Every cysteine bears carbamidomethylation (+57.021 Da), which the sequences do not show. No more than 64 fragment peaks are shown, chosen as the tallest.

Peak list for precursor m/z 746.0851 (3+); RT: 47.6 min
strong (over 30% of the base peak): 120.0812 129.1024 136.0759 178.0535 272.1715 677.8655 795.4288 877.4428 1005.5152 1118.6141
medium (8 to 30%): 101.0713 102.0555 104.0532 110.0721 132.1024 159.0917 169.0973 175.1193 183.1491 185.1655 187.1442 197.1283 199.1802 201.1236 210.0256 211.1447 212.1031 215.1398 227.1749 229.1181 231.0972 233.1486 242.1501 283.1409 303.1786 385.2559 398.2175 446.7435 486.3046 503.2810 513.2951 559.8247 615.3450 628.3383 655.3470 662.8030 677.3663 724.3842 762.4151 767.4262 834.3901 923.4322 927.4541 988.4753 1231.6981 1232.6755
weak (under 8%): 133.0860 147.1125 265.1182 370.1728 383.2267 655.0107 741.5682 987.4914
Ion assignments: imm Q at 101.0713, imm E at 102.0555, imm F at 120.0812, imm W at 159.0917, y1 at 175.1193, y2 at 272.1715, internal PNA at 283.1409, y3 at 385.2559, b7++ at 398.2175, b8++ at 446.7435, y4 at 486.3046, b9++ at 503.2810, b4 at 513.2951, b10++ at 559.8247, y5 at 615.3450, b6 at 724.3842, y6 at 762.4151, b7 at 795.4288, y7 at 877.4428, y8-H2O at 987.4914, y8-NH3 at 988.4753, parent++ at 1118.6141
Proposed sequence: RIGWPNAPILIQDFETLPR [0.90]
PTMs: none; Formula: C104H162N28O27; Calculated monoisotopic mass: 2235.2164 Da; Intensity explained: 38%; Bond coverage: 13 of 18; Protein match: von Willebrand factor (VWF, P04275); Protein positions: 1641-1659; Protein's organism: Homo sapiens; Neutral mass: 2235.233 Da; Order taken from the database: R1-W4, P5-N6, I11-Q12

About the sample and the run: Taxonomy: Homo sapiens. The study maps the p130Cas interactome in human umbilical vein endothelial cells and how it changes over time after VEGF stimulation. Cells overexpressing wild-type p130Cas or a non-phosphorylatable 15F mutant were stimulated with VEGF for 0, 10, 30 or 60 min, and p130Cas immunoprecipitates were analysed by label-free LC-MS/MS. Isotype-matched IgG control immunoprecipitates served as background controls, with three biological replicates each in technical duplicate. Experimental condition: strain: HUVEC; material: endothelial cell lysate immunoprecipitate; treatment: VEGF; time: 60 min; method: nanoLC-MS/MS Q Exactive, label-free DDA. Ions fragmented via HCD.